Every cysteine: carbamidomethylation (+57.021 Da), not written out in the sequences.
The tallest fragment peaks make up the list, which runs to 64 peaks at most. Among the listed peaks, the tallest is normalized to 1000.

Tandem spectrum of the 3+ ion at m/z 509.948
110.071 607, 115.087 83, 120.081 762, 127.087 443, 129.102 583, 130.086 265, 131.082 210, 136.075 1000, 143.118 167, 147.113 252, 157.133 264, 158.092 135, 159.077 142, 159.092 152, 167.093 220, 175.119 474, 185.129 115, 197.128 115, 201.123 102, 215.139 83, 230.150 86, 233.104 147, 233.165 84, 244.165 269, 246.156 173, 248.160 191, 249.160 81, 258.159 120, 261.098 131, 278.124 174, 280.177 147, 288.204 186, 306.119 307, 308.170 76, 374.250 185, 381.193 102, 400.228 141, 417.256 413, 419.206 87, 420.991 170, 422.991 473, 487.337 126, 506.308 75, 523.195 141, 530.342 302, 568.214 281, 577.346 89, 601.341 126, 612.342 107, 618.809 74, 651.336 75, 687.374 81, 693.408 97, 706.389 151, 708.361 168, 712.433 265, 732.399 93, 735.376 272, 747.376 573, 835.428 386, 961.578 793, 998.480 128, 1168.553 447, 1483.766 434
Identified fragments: 110.07 = imm(H), 136.08 = imm(Y), 157.13 = a2, 158.09 = y1-NH3, 175.12 = y1, 185.13 = b2, 246.16 = y2, 400.23 = y3-NH3, 417.26 = y3, 506.31 = b5, 530.34 = y4, 577.35 = b6, 693.41 = y5, 706.39 = b7, 835.43 = b8
First choice: ALIHAAEEYLK[Carbamyl]AR
P(correct): 90%
Modified residues: carbamylation on K11
Share of listed intensity explained: 29%
Bonds covered: 9 of 12
Source protein: Dihydrolipoyl dehydrogenase (lpdV, Q9I1L9)
Location: 54-66
Residues the ladder does not order: A1-L2, I3-A5

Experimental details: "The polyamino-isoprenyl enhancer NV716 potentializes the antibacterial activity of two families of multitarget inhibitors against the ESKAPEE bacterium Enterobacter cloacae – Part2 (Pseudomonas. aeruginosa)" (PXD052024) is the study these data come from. The sample originates from Pseudomonas aeruginosa BWHPSA046. The sample: strain: PAO1; material: total cell lysate; extract: streptavidin enrichment of desthiobiotin-clicked proteins. Peptides were generated by digestion with trypsin. MS used: Q Exactive Plus. Peaks come from MaxQuant's processed lists, in which most multiply charged fragments are given as 1+.